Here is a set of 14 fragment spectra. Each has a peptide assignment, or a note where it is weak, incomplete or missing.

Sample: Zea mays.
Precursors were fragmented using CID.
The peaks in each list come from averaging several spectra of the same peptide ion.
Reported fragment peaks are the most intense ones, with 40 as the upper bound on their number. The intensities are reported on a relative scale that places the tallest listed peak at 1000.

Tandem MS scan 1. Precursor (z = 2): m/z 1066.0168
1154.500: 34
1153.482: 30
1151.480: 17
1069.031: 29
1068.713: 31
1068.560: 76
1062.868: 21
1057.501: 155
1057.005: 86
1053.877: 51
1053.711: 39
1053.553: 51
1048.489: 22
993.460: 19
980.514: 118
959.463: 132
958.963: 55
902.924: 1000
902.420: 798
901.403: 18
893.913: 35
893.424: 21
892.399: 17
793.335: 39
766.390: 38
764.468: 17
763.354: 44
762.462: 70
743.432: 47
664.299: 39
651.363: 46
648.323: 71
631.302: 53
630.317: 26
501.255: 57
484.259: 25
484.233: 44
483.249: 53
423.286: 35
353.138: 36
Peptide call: QASTLFDC[+57.0215]DITLDDYLLK (90%)
Peak annotations:
651.363  y5
766.390  y6
980.514  y8
501.255  b5
648.323  b6
763.354  b7
1151.480  b10
993.460  y17-17(2+)
483.249  b5-18
484.233  b5-17
630.317  b6-18
631.302  b6-17
1057.005  precursor-18(2+)
1057.501  precursor-17(2+)
484.259  b5-18 iso1

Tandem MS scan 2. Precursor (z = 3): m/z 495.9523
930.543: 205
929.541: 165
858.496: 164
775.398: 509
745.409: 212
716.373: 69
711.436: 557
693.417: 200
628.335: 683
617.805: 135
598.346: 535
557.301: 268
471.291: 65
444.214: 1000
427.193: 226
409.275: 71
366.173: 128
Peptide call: SSKPVVLFAIPDGR (90%)
Peak annotations:
444.214  y4
557.301  y5
628.335  y6
775.398  y7
598.346  b6
711.436  b7
858.496  b8
929.541  b9
427.193  y4-17
693.417  b7-18
409.275  internal-PVVL

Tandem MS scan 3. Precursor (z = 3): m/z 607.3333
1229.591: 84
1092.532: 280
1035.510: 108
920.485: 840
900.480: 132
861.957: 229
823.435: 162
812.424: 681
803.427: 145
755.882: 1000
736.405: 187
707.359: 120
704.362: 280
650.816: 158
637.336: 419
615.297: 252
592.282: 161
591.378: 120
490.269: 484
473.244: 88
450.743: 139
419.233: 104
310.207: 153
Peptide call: PVLPLAHGDPSVFPAFR (99%)
Peak annotations:
490.269  y4
637.336  y5
736.405  y6
823.435  y7
920.485  y8
1035.510  y9
1092.532  y10
1229.591  y11
615.297  y11(2+)
650.816  y12(2+)
707.359  y13(2+)
755.882  y14(2+)
812.424  y15(2+)
861.957  y16(2+)
310.207  b3
591.378  b6
900.480  b9
450.743  b9(2+)
473.244  y4-17
419.233  internal-PLAH

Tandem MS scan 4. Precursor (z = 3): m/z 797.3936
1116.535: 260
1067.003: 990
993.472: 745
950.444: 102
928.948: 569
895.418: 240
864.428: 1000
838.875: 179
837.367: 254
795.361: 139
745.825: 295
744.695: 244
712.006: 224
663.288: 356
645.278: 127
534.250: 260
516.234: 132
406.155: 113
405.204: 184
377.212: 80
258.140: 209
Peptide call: SAVFEEPAERPAGVLPYEWDK (90%)
Peak annotations:
837.367  y6
950.444  y7
864.428  y15(2+)
928.948  y16(2+)
993.472  y17(2+)
1067.003  y18(2+)
744.695  y19(3+)
258.140  b3
405.204  b4
534.250  b5
663.288  b6
1116.535  b10
516.234  b5-18
645.278  b6-18
377.212  a4
406.155  internal-FEE

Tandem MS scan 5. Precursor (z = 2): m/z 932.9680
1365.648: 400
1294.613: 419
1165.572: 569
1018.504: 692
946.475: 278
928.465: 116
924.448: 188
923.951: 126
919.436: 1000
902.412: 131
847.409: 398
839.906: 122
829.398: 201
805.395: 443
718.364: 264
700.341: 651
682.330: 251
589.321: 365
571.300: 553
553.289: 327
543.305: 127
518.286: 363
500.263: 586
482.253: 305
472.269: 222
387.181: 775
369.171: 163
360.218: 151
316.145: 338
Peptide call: SVEALAEFVNSEAGTNVK (99%)
Peak annotations:
360.218  y3
518.286  y5
589.321  y6
718.364  y7
805.395  y8
919.436  y9
1018.504  y10
1165.572  y11
1294.613  y12
1365.648  y13
839.906  y16(2+)
316.145  b3
387.181  b4
500.263  b5
571.300  b6
700.341  b7
847.409  b8
946.475  b9
902.412  y9-17
369.171  b4-18
482.253  b5-18
553.289  b6-18
682.330  b7-18
829.398  b8-18
928.465  b9-18
472.269  a5
543.305  a6
923.951  precursor-18(2+)
924.448  precursor-17(2+)

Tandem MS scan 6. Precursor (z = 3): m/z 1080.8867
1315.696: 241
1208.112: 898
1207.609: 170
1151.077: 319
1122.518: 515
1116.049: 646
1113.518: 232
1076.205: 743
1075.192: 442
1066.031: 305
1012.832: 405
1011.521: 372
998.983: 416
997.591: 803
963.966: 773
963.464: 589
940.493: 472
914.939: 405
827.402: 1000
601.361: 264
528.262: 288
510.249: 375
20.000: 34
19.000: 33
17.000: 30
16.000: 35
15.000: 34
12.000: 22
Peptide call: SPETLDAILATDGYEHLVASC[+57.0215]PSVLAELLR (85%); or other (15%)
Peak annotations:
601.361  y5
997.591  y9
1315.696  y12
1151.077  y21(2+)
1207.609  y22(2+)
528.262  b5
827.402  b8
940.493  b9
1011.521  b10
963.464  b18(2+)
998.983  b19(2+)
1122.518  b21(2+)
510.249  b5-18
1113.518  b21-18(2+)
1075.192  precursor-17(3+)
963.966  b18(2+) iso1

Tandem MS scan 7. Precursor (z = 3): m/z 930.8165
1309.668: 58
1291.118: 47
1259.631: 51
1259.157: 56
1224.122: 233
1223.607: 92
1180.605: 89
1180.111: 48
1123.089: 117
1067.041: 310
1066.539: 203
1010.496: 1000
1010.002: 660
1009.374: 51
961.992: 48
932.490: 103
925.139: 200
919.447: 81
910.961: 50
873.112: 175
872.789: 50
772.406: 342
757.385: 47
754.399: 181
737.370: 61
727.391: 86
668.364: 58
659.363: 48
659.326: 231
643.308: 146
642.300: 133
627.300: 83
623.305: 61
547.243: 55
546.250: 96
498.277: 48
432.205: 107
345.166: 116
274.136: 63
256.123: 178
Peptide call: SSVASNLLPQLIDVTPVHAEFYFDK (90%)
Peak annotations:
1010.002  y17(2+)
1066.539  y18(2+)
1123.089  y19(2+)
1180.111  y20(2+)
1223.607  y21(2+)
1259.157  y22(2+)
872.789  y23(3+)
274.136  b3
345.166  b4
432.205  b5
546.250  b6
659.326  b7
772.406  b8
256.123  b3-18
642.300  b7-17
754.399  b8-18
925.139  precursor-17(3+)
1010.496  y17(2+) iso1
1067.041  y18(2+) iso1
1180.605  y20(2+) iso1
1224.122  y21(2+) iso1

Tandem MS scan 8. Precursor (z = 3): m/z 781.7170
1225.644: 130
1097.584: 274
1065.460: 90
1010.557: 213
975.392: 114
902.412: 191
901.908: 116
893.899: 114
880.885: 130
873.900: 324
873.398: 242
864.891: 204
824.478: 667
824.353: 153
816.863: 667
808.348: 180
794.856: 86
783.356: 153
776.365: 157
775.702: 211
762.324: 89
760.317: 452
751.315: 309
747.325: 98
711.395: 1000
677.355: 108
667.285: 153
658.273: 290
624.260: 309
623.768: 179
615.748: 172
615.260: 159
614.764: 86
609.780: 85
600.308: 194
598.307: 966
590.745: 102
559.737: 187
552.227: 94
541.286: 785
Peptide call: QHHELDETQQSWLLGPPEAK (90%)
Peak annotations:
541.286  y5
598.307  y6
711.395  y7
824.478  y8
1010.557  y9
1097.584  y10
1225.644  y11
677.355  y12(2+)
760.317  b6
559.737  b9(2+)
623.768  b10(2+)
667.285  b11(2+)
816.863  b13(2+)
873.398  b14(2+)
901.908  b15(2+)
614.764  b10-18(2+)
615.260  b10-17(2+)
658.273  b11-18(2+)
751.315  b12-18(2+)
808.348  b13-17(2+)
864.891  b14-17(2+)
775.702  precursor-18(3+)
873.900  b14(2+) iso1
902.412  b15(2+) iso1

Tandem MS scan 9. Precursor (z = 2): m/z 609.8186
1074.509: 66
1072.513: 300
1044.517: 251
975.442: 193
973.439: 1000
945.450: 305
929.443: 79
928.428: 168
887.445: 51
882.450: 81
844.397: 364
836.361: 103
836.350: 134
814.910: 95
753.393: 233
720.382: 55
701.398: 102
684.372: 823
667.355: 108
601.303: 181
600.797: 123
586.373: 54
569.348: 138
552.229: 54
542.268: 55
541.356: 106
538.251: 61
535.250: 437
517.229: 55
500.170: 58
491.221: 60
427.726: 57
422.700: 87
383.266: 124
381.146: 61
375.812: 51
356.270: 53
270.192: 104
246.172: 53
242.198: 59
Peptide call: RIIWDC[+57.0215]EVK (99%)
Protein: ATP synthase epsilon chain, chloroplastic (atpE, P00835) | Location: 12-20
Peak annotations:
246.172  y2
535.250  y4
836.361  y6
270.192  b2
383.266  b3
569.348  b4
684.372  b5
844.397  b6
422.700  b6(2+)
973.439  b7
1072.513  b8
517.229  y4-18
1044.517  y8-18
667.355  b5-17
242.198  a2
541.356  a4
945.450  a7
600.797  precursor-18(2+)
601.303  precursor-17(2+)

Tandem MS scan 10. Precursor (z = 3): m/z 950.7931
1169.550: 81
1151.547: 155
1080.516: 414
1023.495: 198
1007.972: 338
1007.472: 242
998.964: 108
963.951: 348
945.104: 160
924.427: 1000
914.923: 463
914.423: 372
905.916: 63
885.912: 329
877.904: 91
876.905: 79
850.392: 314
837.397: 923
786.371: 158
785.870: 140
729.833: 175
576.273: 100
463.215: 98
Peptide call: SLADQSEMLLHTMLEAGVSPDTVSYR (60%); or other (40%)
Peak annotations:
837.397  y7
924.427  y8
1023.495  y9
1080.516  y10
1151.547  y11
576.273  y11(2+)
785.870  b14(2+)
850.392  b15(2+)
885.912  b16(2+)
914.423  b17(2+)
963.951  b18(2+)
1007.472  b19(2+)
876.905  b16-18(2+)
905.916  b17-17(2+)
998.964  b19-17(2+)
945.104  precursor-17(3+)
786.371  b14(2+) iso1
914.923  b17(2+) iso1
1007.972  b19(2+) iso1

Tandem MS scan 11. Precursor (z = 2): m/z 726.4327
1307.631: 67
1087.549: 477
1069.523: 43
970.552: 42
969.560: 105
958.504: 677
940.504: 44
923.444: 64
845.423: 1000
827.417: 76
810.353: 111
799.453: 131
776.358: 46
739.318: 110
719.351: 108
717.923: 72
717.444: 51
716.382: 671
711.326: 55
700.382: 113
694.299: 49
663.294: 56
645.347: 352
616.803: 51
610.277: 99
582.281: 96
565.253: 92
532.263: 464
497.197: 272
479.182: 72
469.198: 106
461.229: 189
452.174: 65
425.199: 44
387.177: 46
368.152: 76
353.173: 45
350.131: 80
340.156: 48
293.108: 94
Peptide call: QLQIGLVSPQQIK (90%)
Protein: DNA-directed RNA polymerase subunit beta' (rpoC1, P16024) | Location: 9-21
Peak annotations:
700.382  y6
799.453  y7
969.560  y9
353.173  b3-17
717.444  precursor-18(2+)
717.923  precursor-17(2+)
970.552  y9 iso1

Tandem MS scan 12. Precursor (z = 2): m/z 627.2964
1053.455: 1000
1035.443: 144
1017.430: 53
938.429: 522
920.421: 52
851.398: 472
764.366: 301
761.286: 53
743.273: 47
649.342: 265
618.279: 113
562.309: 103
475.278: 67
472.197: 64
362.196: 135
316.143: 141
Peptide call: SLDSSDSSLSQK (99%)
Peak annotations:
362.196  y3
475.278  y4
562.309  y5
649.342  y6
764.366  y7
851.398  y8
938.429  y9
1053.455  y10
316.143  b3
920.421  y9-18
1035.443  y10-18
472.197  b5-18
761.286  b8-18
618.279  precursor-18(2+)

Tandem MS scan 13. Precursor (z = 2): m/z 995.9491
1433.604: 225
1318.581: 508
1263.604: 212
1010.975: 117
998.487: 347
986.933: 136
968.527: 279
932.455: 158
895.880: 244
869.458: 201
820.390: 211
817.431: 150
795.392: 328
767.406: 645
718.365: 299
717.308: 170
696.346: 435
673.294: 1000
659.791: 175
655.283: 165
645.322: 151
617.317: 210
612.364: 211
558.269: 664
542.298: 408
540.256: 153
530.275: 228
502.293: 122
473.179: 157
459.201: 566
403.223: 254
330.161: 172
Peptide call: SLEEVDPC[+57.0215]EDVTDVDIR (99%)
Peak annotations:
403.223  y3
502.293  y4
617.317  y5
718.365  y6
817.431  y7
932.455  y8
1318.581  y11
659.791  y11(2+)
1433.604  y12
717.308  y12(2+)
895.880  y15(2+)
330.161  b3
459.201  b4
558.269  b5
673.294  b6
540.256  b5-18
655.283  b6-18
530.275  a5
986.933  precursor-18(2+)
473.179  internal-EEVD

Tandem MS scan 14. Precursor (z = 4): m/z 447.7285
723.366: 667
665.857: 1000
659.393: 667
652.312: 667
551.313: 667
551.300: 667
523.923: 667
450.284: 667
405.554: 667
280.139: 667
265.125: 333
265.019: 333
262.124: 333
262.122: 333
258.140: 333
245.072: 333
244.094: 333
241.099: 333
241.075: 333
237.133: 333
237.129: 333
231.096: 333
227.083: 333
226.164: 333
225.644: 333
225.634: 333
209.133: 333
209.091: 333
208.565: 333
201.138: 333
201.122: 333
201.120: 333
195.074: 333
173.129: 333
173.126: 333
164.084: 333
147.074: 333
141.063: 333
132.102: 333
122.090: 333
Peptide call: SLEEDIAAHVTGDFRK (90%)
Peak annotations:
450.284  y3
225.644  y3(2+)
723.366  y6
551.300  y10(2+)
405.554  y11(3+)
201.122  b2
173.129  a2
258.140  internal-VTG
280.139  internal-AAH